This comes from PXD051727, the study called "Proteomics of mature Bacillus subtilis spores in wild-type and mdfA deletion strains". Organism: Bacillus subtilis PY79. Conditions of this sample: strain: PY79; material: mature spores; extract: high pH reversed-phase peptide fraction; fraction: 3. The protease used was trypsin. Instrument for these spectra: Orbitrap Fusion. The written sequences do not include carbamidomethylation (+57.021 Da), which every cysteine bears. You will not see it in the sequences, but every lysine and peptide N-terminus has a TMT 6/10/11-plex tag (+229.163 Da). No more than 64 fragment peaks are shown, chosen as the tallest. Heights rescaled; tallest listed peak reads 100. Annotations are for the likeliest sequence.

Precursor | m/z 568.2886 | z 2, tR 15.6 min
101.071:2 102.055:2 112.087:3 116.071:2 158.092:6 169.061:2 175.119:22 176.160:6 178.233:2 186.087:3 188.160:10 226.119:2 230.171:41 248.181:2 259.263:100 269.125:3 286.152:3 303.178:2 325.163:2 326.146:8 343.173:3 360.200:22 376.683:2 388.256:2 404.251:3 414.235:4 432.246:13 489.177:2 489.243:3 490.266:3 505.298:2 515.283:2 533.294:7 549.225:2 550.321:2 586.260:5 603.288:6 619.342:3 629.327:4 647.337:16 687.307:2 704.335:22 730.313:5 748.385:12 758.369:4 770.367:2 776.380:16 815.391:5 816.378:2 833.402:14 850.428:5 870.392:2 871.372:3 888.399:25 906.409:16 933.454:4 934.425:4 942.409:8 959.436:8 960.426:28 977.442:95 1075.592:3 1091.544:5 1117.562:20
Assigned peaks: y(1) = 175.119, y(2) = 303.178, y(3) = 360.200, y(4) = 489.243, y(5) = 603.288, y(6) = 704.335, b(1) = 432.246, b(2) = 533.294, b(3) = 647.337, b(4) = 776.380, b(5) = 833.402, y(1)-NH3 = 158.092, y(2)-NH3 = 286.152, y(3)-NH3 = 343.173, y(5)-NH3 = 586.260, y(6)-NH3 = 687.307, b(2)-H2O = 515.283, b(3)-H2O = 629.327, b(4)-H2O = 758.369, b(5)-H2O = 815.391, b(5)-NH3 = 816.378, a(1) = 404.251, a(2) = 505.298, a(3) = 619.342, a(4) = 748.385, imm Q = 101.071, imm E = 102.055, imm R-NH3 = 112.087, whole tag = 230.171
Ranking:
1) W[Oxidation]TNEGQR: highly likely, 90%
Modifications: oxidation on W1
Elemental formula: C45[13C]4H75N14[15N]O16
Calculated mass: 1134.5621 Da
Intensity explained: 39%
Source protein: Spore coat protein SA (cotSA, P46915)
Species: Bacillus subtilis
Precursor neutral mass: 1134.563 Da
Order not shown by the fragments: none